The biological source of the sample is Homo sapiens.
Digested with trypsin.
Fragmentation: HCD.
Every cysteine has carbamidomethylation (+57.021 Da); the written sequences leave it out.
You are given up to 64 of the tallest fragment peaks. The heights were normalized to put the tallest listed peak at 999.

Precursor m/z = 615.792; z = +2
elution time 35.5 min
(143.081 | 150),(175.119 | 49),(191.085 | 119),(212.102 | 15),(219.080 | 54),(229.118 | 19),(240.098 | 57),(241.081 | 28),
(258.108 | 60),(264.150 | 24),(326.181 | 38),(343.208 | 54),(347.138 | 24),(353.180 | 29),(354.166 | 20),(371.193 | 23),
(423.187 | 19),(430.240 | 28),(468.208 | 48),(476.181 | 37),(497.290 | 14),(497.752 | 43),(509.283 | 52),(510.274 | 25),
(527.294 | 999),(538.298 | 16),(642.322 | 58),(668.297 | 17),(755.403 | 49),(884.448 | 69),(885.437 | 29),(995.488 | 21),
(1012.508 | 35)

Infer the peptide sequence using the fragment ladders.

The precursor at m/z 615.792 with charge 2+ has a neutral mass of 1229.569 Da.

Take water plus a proton (19.018) as the start and read the y series from the C-terminus:
y1 175.119: +156.101 = R
y3 343.208: +168.089 = maybe A + P; order not shown
y4 430.240: +87.032 = S
y5 527.294: +97.054 = P
y6 642.322: +115.028 = D
y7 755.403: +113.081 = L/I
y8 884.448: +129.045 = perhaps E
y9 1012.508: +128.060 = Q
Gap from the last y ion to MH+: 218.07 = maybe A + M(+15.99), or M + S; order not shown

The b-ion series, read from the N-terminus, with a start of 1.007 (one proton):
b2 219.080: +218.073 = maybe A + M(+15.99), or M + S; order not shown
b3 347.138: +128.058 = Q
b4 476.181: +129.043 = perhaps E

So far the sequence reads (218.073 Da)Q(129.043 Da)LDPS(168.089 Da)R, with masses in place of the unread parts. L is written for L/I.

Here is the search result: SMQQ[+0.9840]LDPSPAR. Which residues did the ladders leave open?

Gap 218.073 -> SM (218.073)
Gap 129.043 -> Q[+0.9840] (129.043)
Gap 168.089 -> PA (168.090)
Whole peptide: calculated 1229.571 Da, measured 1229.569.

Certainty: confident, 99%
Assignments:
- y5, 527.294
- a2, 191.085
- y8, 884.448
- internal-QQ[+0.9840], 258.108
- y6, 642.322
- b2, 219.080
- y3, 343.208
- y5-H2O, 509.283
- y7, 755.403
- y1, 175.119
- y9-H2O++, 497.752
- y3-NH3, 326.181
- b4, 476.181
- y9, 1012.508
- internal-PSPA, 353.180
- y4, 430.240
- b3, 347.138
- y5++, 264.150
- internal-QQ[+0.9840]L, 371.193
- y9-NH3, 995.488
- internal-LD, 229.118